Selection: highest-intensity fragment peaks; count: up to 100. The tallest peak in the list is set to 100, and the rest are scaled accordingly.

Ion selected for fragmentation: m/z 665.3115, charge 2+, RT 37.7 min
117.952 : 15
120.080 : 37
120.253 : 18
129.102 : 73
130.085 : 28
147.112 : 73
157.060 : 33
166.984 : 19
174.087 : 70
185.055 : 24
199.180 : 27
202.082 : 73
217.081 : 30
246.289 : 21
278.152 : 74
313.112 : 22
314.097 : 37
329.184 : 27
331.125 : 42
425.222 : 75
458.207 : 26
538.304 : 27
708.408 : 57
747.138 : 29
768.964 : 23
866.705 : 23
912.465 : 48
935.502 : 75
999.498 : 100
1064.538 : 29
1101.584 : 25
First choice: NSESGM[+15.9949]GLLFMK [99%]
PTMs: oxidation on M6
Monoisotopic mass: 1328.6105 Da
Error: -1.5 ppm
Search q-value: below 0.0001
From protein: Oxygen sensor histidine kinase NreB (Fjoh_4627, A5FAZ2)
Observed mass: 1328.608 Da
Order not fixed by the main ion series: N1-S2, G5-M6, G7-L8
Fragment matches:
- imm. F, 120.080
- y1-H2O, 129.102
- y1-NH3, 130.085
- y1, 147.112
- a2, 174.087
- b2-NH3, 185.055
- b2, 202.082
- internal-SE, 217.081
- y2, 278.152
- b3-H2O, 313.112
- b3-NH3, 314.097
- b3, 331.125
- y3, 425.222
- y4, 538.304
- y6, 708.408
- y8, 912.465
- y9-CH4SO, 935.502
- y9, 999.498
- y10-CH4SO, 1064.538

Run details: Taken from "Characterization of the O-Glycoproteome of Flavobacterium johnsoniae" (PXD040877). The sample under study is from Flavobacterium johnsoniae UW101. The sample: strain: UW101; extract: SDS-PAGE gel bands, trypsin digest. Proteins were proteolysed with trypsin. Spectra from Orbitrap Fusion Lumos.